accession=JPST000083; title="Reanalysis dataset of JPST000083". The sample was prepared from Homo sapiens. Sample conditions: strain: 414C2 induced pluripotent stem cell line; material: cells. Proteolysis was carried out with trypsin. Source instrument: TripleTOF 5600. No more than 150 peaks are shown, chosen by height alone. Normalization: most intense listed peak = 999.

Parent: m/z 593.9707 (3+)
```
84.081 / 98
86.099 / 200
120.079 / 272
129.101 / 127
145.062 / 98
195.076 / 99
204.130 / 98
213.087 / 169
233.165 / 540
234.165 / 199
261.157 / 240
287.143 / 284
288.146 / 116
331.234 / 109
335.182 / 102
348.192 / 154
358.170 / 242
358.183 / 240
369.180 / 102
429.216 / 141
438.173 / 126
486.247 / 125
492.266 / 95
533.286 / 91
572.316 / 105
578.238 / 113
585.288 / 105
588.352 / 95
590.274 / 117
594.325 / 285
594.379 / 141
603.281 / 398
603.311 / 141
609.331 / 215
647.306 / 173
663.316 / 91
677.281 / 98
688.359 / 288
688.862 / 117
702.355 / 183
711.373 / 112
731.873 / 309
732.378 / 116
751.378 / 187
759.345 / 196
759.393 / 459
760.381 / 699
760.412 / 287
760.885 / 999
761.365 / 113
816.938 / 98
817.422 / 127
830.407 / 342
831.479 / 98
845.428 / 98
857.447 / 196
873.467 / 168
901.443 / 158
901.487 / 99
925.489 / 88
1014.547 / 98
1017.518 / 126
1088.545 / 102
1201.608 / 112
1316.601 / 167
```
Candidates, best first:
#1 FLGSGTGFRPIGGGAGGSGK (prob. 0.99)
Modified residues: none
Elemental formula: C78H122N24O24
Theoretical neutral mass: 1778.9064 Da
Share of listed intensity explained: 35%
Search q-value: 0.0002
Source protein: Exostosin-like 3 (EXTL3, O43909)
Location: 629-648
Fragment annotation: 84.081 [K-NH3 immonium]; 86.099 [L/I immonium]; 120.079 [F immonium]; 129.101 [y(1)-H2O]; 204.130 [y(2)]; 233.165 [a(2)]; 261.157 [b(2)]; 348.192 [y(4)]; 609.331 [y(14)^2+]; 647.306 [y(9)]; 688.359 [b(15)^2+]; 688.862 [b(15)^2+ 13C]; 731.873 [y(17)^2+]; 732.378 [y(17)^2+ 13C]; 751.378 [y(18)-H2O^2+]; 760.381 [y(10)]; 816.938 [y(19)^2+]; 817.422 [b(19)^2+]; 857.447 [y(11)]